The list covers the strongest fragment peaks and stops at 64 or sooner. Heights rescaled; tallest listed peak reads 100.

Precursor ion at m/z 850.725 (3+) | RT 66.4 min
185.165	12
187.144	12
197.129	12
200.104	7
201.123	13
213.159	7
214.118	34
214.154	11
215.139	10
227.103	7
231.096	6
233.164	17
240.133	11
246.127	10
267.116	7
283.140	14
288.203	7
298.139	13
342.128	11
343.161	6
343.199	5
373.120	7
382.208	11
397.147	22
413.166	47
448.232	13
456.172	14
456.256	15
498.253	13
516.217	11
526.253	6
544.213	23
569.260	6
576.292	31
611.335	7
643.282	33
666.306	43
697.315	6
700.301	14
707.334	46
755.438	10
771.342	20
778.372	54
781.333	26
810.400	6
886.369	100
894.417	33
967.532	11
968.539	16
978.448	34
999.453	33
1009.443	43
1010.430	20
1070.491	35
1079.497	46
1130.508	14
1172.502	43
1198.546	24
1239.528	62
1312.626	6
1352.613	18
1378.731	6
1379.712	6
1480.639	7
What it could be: {"DSHGFVGADLAQLC[Carbamidomethyl]TEAAMQC[Carbamidomethyl]IR": "99%"}
Formula: C105H168N32O36S3; Monoisotopic mass: 2549.1461 Da; Intensity explained: 51%; Cleavages seen: 17 of 22; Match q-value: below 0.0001; Source protein: Transitional endoplasmic reticulum ATPase,putative (LMXM_36_1370, E9ASQ6); Residues: 392-414; Species: Leishmania mexicana
Identified fragments: int(AQ) at 200.104, int(TE) at 231.096, y2 at 288.203, int(VGAD) at 343.161, b4 at 397.147, y3 at 448.232, a5 at 516.217, b5 at 544.213, y4 at 576.292, b6 at 643.282, b7 at 700.301, y5 at 707.334, b8 at 771.342, y6 at 778.372, b9 at 886.369, y8 at 978.448, b10 at 999.453, b11 at 1070.491, y9 at 1079.497, b12 at 1198.546, y10 at 1239.528, y11 at 1352.613

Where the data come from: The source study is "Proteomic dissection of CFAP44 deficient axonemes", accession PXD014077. Sample source (organism): Leishmania mexicana MHOM/GT/2001/U1103. Proteins were digested with trypsin. Instrument: Q Exactive; fragmentation: HCD.